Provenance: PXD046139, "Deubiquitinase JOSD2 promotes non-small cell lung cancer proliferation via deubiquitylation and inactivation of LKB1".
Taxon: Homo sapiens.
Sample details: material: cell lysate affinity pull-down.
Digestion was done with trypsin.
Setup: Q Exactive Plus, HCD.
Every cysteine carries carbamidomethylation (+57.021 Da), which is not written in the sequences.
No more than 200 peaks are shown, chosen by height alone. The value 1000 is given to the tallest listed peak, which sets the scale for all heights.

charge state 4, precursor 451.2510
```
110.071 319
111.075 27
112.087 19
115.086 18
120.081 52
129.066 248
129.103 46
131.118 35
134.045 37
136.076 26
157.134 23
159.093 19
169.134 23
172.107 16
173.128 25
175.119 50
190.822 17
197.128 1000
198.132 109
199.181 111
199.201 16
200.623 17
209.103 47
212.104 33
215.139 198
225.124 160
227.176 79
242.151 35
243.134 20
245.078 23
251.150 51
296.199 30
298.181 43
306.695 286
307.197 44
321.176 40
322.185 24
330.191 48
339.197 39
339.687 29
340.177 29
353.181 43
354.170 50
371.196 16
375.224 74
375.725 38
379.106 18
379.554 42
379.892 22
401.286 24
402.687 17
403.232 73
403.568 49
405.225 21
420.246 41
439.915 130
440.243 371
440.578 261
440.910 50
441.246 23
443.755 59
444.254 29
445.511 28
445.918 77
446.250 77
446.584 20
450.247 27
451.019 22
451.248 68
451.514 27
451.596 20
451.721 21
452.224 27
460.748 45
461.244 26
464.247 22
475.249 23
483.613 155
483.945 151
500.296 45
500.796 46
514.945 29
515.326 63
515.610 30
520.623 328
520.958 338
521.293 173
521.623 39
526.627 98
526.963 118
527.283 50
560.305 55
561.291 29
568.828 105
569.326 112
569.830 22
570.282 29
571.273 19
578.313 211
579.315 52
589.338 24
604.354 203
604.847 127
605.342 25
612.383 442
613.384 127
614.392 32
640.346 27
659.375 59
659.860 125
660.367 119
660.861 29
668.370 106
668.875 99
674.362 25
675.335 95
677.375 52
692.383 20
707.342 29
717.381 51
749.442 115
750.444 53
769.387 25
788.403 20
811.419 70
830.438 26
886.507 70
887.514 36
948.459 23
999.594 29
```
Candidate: [Glu->pyro-Glu]-EIEIQAHLHHPNILR [weak]
Assigned peaks: 110.071 is immonium H, 111.075 is immonium H 13C, 112.087 is immonium R-NH3, 175.119 is y_1, 197.128 is a_2, 198.132 is a_2 13C, 199.181 is IL-CO internal, 209.103 is AH internal, 212.104 is PN internal, 215.139 is IE-CO internal, 225.124 is b_2, 227.176 is IL internal, 242.151 is IQ internal, 243.134 is IE internal, 251.150 is HL internal, 298.181 is y_5-NH3++, 306.695 is y_5++, 307.197 is y_5++ 13C, 322.185 is AHL internal, 353.181 is EIQ-H2O internal, 354.170 is b_3, 371.196 is EIQ internal, 375.224 is y_6++, 375.725 is y_6++ 13C, 379.554 is y_9+++, 379.892 is y_9+++ 13C, 401.286 is y_3, 403.232 is y_10+++, 403.568 is y_10+++ 13C, 443.755 is y_7++, 444.254 is y_7++ 13C, 445.918 is y_11+++, 446.250 is y_11+++ 13C, 446.584 is y_11+++ 13C2, 450.247 is IQAH internal, 451.248 is parent++++, 483.613 is y_12+++, 483.945 is y_12+++ 13C, 500.296 is y_8++, 500.796 is y_8++ 13C, 515.326 is y_4, 526.627 is y_13+++, 526.963 is y_13+++ 13C, 527.283 is b_9++, 568.828 is y_9++, 569.326 is y_9++ 13C, 569.830 is y_9++ 13C2, 612.383 is y_5, 613.384 is y_5 13C, 614.392 is y_5 13C2, 659.860 is y_11-NH3++, 660.367 is y_11-NH3++ 13C, 668.370 is y_11++, 668.875 is y_11++ 13C, 749.442 is y_6, 750.444 is y_6 13C, 886.507 is y_7, 887.514 is y_7 13C, 999.594 is y_8